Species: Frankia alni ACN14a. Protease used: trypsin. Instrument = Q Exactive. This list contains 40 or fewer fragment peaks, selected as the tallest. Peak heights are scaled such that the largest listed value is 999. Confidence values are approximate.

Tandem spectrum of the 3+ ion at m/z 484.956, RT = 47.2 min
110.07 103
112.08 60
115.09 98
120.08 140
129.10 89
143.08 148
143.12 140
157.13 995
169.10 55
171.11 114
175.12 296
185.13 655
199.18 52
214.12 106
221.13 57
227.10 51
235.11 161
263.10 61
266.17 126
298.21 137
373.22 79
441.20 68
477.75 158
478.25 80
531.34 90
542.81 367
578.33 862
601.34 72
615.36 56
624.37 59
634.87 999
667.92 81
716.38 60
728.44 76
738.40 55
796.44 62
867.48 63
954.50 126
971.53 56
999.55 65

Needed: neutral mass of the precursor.
Neutral mass = 3 × (m/z − 1.00728) = 1451.846 Da.

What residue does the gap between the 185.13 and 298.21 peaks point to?
The residue mass of leucine or isoleucine (L/I) is 113.08, which matches the gap of 113.08.

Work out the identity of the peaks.
175.12 y(1) | 531.34 y(4) | 266.17 y(4)²⁺ | 373.22 y(6)²⁺ | 971.53 y(8) | 542.81 y(9)²⁺ | 578.33 y(10)²⁺ | 634.87 y(11)²⁺ | 185.13 b(2) | 298.21 b(3) | 954.50 y(8)-NH3 | 477.75 y(8)-NH3²⁺ | 157.13 a(2) | 227.10 internal PE | 441.20 internal PEVD

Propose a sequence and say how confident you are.
ALLALPEVDRVTR
Reliability: 0.99

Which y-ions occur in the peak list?
y1, y4, y6, y8, y9, y10 and y11.

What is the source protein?
Membrane transport protein (Cation efflux) (FRAAL3261, Q0RKQ0), residues 264 to 276.

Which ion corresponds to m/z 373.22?
The ion y(6)²⁺ accounts for m/z 373.22: the last 6 residues (VDRVTR), charge 2+.

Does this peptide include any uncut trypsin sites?
Yes: after R10 (1 in all).